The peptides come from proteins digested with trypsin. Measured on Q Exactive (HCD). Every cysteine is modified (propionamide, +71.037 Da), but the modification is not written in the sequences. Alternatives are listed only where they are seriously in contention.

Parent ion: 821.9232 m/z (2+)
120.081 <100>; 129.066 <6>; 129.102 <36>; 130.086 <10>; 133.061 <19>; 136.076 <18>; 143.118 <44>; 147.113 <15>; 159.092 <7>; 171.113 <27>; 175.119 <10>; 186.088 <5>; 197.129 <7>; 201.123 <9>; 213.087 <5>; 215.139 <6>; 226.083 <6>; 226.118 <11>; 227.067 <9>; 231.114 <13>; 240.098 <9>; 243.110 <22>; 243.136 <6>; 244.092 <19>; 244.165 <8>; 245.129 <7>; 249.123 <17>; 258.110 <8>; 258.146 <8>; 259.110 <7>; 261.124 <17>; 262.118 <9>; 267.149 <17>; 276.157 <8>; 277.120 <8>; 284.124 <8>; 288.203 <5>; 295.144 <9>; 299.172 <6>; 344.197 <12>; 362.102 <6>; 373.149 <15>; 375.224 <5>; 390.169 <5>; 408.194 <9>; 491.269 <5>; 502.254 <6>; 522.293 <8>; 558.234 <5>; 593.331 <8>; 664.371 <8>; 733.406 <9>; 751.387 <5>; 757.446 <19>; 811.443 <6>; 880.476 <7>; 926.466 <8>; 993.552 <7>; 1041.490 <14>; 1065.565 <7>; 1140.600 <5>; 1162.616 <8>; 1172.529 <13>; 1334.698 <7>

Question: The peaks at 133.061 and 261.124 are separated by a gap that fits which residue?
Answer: The separation is 128.063, consistent with glutamine (Q) at residue mass 128.059.

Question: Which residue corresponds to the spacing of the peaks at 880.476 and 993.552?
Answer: They sit 113.076 apart, and that matches leucine or isoleucine (L/I) (residue mass 113.084).

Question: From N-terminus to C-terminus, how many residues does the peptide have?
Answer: Number of residues: 13.

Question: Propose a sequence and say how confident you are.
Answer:
  FNKPFVFLM(ox)IEQN [90%]

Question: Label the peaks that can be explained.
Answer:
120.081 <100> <Imm-F>; 129.066 <6> <n/a>; 129.102 <36> <n/a>; 130.086 <10> <n/a>; 133.061 <19> <y1>; 136.076 <18> <n/a>; 143.118 <44> <n/a>; 147.113 <15> <n/a>; 159.092 <7> <n/a>; 171.113 <27> <n/a>; 175.119 <10> <n/a>; 186.088 <5> <n/a>; 197.129 <7> <n/a>; 201.123 <9> <n/a>; 213.087 <5> <n/a>; 215.139 <6> <n/a>; 226.083 <6> <n/a>; 226.118 <11> <n/a>; 227.067 <9> <n/a>; 231.114 <13> <n/a>; 240.098 <9> <n/a>; 243.110 <22> <y2-H2O>; 243.136 <6> <n/a>; 244.092 <19> <y2-NH3>; 244.165 <8> <n/a>; 245.129 <7> <n/a>; 249.123 <17> <n/a>; 258.110 <8> <n/a>; 258.146 <8> <n/a>; 259.110 <7> <n/a>; 261.124 <17> <y2>; 262.118 <9> <b2>; 267.149 <17> <n/a>; 276.157 <8> <n/a>; 277.120 <8> <n/a>; 284.124 <8> <n/a>; 288.203 <5> <n/a>; 295.144 <9> <n/a>; 299.172 <6> <n/a>; 344.197 <12> <internal PFV>; 362.102 <6> <n/a>; 373.149 <15> <n/a>; 375.224 <5> <n/a>; 390.169 <5> <y3>; 408.194 <9> <internal FLM(ox)>; 491.269 <5> <internal PFVF>; 502.254 <6> <n/a>; 522.293 <8> <n/a>; 558.234 <5> <n/a>; 593.331 <8> <n/a>; 664.371 <8> <n/a>; 733.406 <9> <b6>; 751.387 <5> <internal PFVFLM(ox)>; 757.446 <19> <n/a>; 811.443 <6> <n/a>; 880.476 <7> <b7>; 926.466 <8> <n/a>; 993.552 <7> <b8>; 1041.490 <14> <n/a>; 1065.565 <7> <n/a>; 1140.600 <5> <b9>; 1162.616 <8> <n/a>; 1172.529 <13> <n/a>; 1334.698 <7> <n/a>

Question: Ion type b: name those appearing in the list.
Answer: b2, b6, b7, b8 and b9.